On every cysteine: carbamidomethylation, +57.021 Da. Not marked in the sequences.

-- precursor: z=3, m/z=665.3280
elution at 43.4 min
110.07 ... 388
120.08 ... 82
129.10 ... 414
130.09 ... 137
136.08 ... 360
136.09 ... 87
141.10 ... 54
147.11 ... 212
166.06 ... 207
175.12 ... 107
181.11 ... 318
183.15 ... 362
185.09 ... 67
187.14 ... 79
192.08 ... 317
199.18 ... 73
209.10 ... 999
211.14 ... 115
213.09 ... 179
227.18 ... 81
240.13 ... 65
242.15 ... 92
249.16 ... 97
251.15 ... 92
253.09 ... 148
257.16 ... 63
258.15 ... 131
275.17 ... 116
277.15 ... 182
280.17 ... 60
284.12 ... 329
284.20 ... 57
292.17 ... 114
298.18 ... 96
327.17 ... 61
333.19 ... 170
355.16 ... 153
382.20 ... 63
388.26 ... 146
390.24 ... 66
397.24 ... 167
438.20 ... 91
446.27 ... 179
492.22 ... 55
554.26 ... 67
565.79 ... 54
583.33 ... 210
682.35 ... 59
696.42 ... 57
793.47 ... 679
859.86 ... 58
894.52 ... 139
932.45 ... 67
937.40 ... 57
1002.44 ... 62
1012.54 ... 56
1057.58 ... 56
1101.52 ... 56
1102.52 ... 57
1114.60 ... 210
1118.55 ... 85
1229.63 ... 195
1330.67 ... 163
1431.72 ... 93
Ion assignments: 175.12 is y_1; 333.19 is y_3; 446.27 is y_4; 583.33 is y_5; 292.17 is y_5 2+; 696.42 is y_6; 793.47 is y_7; 397.24 is y_7 2+; 894.52 is y_8; 1057.58 is y_9; 1114.60 is y_10; 1229.63 is y_11; 1330.67 is y_12; 1431.72 is y_13; 209.10 is b_2; 492.22 is b_5; 937.40 is b_10; 181.11 is a_2; 183.15 is int(PL-CO); 185.09 is int(PD-CO); 211.14 is int(PL); 213.09 is int(PD); 251.15 is int(LH); 284.12 is int(PDA); 355.16 is int(PDAA); 110.07 is imm(H); 136.08 is imm(Y)
Possible sequences:
* AHPDAATTN[+0.9840]GYTPLHISAR (secure, 99%)
Modified residues: deamidation on N9; Molecular formula: C86H132N26O29; Calculated monoisotopic mass: 1992.9654 Da; Precursor error: -1.6 ppm; Share of listed intensity explained: 61%; Backbone bonds with an ion: 14 of 18; Source protein: Ankyrin-2 (ANK2, Q01484); Position in protein: 521-539; Neutral mass: 1992.962 Da

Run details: Organism: Homo sapiens. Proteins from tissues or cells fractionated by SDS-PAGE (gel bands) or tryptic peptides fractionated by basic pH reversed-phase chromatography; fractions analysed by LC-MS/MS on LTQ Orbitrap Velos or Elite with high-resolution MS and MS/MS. Recorded for this sample: clinical group: histologically normal; time: adult; material: frontal cortex; extract: basic reversed-phase peptide fractionation; method: basic reversed-phase fractionation, LTQ Orbitrap Elite; fraction: 08. Fragmentation type: HCD.